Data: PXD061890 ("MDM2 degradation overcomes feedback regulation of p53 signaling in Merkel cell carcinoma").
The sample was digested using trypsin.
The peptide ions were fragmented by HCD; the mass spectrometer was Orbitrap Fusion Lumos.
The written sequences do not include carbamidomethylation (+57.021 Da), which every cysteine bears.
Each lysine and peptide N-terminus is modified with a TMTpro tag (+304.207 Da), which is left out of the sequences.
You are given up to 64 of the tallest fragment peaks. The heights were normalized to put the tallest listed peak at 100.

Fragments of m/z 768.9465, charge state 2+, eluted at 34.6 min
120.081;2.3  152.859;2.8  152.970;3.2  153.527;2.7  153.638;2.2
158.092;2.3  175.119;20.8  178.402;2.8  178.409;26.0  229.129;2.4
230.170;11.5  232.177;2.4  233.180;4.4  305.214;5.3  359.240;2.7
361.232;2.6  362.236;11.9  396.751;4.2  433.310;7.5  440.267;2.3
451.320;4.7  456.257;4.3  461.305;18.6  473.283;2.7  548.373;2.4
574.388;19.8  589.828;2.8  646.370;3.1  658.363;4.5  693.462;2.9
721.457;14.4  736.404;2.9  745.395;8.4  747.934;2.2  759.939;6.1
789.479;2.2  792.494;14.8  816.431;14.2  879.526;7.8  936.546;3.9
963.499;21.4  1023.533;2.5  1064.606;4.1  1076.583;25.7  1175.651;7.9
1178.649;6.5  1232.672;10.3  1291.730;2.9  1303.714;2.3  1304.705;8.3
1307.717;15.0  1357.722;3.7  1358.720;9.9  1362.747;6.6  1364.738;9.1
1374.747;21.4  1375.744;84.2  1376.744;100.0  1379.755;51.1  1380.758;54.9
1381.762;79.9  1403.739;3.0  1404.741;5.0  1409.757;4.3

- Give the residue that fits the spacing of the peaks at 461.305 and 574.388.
  Delta = 113.083; match: leucine or isoleucine (L/I) (residue mass 113.084).

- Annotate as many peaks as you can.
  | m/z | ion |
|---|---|
| 1076.583 | y10 |
| 963.499 | y9 |
| 175.119 | y1 |
| 574.388 | b3 |
| 461.305 | b2 |
| 792.494 | b5 |
| 721.457 | b4 |
| 816.431 | y8 |
| 362.236 | b1 |
| 745.395 | y7 |
| 1175.651 | y11 |
| 879.526 | b6 |
| 433.310 | a2 |
| 1178.649 | b9 |
| 759.939 | precursor-H2O 2+ |
| 305.214 | whole tag |
| 658.363 | y6 |
| 456.257 | y4-NH3 |
| 1064.606 | b8 |
| 936.546 | b7 |
| 1291.730 | b10 |
| 693.462 | a4 |
| 359.240 | y3 |
| 473.283 | y4 |
| 229.129 | y2-NH3 |
| 120.081 | Imm-F |
| 158.092 | y1-NH3 |

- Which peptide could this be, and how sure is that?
  1) GVLFASGQNLAR 99%

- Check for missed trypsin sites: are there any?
  Zero.